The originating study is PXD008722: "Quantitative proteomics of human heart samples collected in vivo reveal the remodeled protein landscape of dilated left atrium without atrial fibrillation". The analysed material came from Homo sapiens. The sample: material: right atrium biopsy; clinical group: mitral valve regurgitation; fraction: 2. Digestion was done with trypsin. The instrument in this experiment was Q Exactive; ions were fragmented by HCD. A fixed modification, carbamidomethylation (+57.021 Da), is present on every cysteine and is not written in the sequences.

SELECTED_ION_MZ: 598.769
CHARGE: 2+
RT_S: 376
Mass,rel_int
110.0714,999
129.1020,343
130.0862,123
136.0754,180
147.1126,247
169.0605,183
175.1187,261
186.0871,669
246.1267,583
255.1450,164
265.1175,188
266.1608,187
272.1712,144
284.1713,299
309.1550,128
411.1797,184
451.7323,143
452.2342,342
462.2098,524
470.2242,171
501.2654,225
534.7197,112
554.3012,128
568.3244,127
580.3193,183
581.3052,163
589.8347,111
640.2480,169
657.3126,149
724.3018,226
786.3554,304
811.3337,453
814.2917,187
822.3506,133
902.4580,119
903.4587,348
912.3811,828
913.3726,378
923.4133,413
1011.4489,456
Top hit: CLHENCVHK
Conf.: almost certain
Modifications: only the fixed ones
Calculated mass: 1195.5226 Da
Explained intensity: 44%
Protein match: 2'-5'-oligoadenylate synthase 3 (OAS3, Q9Y6K5)
Position in protein: 444-452
Taxon: Homo sapiens
Order not shown by the fragments: C1-L2, N5-C6
Ions assigned:
- imm. H, 110.0714
- y1-18, 129.1020
- y1-17, 130.0862
- y1, 147.1126
- a2, 246.1267
- y2-18, 266.1608
- y2, 284.1713
- b3, 411.1797
- y7(2+), 462.2098
- y5, 657.3126
- y6, 786.3554
- b6, 814.2917
- b7, 913.3726
- y7, 923.4133